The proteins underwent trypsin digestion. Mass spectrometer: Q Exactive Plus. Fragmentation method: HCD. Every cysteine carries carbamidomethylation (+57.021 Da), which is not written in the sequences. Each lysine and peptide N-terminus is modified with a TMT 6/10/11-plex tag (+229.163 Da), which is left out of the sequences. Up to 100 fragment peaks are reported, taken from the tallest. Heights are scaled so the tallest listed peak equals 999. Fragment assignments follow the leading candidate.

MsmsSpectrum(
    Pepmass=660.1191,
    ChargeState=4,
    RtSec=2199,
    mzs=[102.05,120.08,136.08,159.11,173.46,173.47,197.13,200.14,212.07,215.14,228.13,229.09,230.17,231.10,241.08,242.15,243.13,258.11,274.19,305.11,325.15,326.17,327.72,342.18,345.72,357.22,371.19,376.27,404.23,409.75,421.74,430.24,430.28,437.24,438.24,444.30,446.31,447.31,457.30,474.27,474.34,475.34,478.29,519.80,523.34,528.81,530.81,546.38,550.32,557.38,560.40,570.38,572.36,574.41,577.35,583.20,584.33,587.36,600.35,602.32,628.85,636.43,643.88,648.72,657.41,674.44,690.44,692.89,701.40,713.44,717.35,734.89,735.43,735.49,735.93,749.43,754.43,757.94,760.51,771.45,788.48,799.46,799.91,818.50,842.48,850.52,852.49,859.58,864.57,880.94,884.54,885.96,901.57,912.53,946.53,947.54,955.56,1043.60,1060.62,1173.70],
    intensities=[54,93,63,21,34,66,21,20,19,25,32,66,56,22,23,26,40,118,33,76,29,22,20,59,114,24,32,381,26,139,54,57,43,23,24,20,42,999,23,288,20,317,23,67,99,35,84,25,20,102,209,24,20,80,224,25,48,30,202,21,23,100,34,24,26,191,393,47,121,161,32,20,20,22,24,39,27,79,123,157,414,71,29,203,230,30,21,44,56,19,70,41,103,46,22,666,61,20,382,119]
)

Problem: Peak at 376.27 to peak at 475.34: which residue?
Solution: The residue matching the gap of 99.07 is valine (V), residue mass 99.07.

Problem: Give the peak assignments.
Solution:
376.27 y1 +K
475.34 y2 +V
574.41 y3 +V
760.51 y5 +VS
859.58 y6 +V
404.23 b2 +SS
600.35 b4 +PV
713.44 b5 +I
842.48 b6 +E
955.56 b7 +L
557.38 y3-NH3
572.36 a4
102.05 immonium E
136.08 immonium Y
230.17 cleaved tag

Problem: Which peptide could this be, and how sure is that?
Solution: SSPVIELTEAETEYVVSVVK [0.99]